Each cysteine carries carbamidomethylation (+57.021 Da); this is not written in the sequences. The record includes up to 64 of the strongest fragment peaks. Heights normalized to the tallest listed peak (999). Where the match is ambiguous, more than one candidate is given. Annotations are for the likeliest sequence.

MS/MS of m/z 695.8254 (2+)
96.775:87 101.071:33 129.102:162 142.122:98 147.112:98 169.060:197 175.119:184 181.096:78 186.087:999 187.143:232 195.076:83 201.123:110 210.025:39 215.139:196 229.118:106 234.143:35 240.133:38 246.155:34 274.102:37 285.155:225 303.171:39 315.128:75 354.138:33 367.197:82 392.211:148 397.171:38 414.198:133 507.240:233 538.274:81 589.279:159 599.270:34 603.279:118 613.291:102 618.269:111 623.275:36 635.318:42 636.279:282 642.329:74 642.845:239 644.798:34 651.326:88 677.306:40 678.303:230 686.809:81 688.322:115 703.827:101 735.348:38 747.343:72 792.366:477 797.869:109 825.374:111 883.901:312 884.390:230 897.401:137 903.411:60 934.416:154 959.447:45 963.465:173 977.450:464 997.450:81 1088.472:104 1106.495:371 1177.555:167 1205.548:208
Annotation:
- immonium Q, 101.071
- y1-H2O, 129.102
- y1, 147.112
- b2-NH3, 169.060
- b2, 186.087
- int. VE-CO, 201.123
- int. VE, 229.118
- y2, 234.143
- int. DGT, 274.102
- b3, 285.155
- int. EGQ, 315.128
- y4, 392.211
- b4-NH3, 397.171
- b4, 414.198
- y5, 507.240
- b6, 599.270
- y12++, 603.279
- y6-H2O, 618.269
- y6, 636.279
- parent-H2O++, 686.809
- y7, 735.348
- y8, 792.366
- y9-NH3, 903.411
- y10-H2O, 959.447
- y10, 977.450
- y11-H2O, 1088.472
- y11, 1106.495
- y12, 1205.548
Rank 1: GQVEGQGVEDGTSK (0.99)
Mods: none
Formula: C55H91N17O25
Calculated monoisotopic mass: 1389.6372 Da
Precursor error: -0.7 ppm
Explained intensity: 55%
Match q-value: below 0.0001
Neutral mass: 1389.636 Da
Residues the ladder does not order: G1-Q2, G5-Q6, G11-T12

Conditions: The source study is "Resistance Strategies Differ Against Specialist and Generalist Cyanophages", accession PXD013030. Recorded for this sample: organism: Synechococcus; treatment: cyanophage infection. Cleaved with trypsin. Setup: Q Exactive, HCD.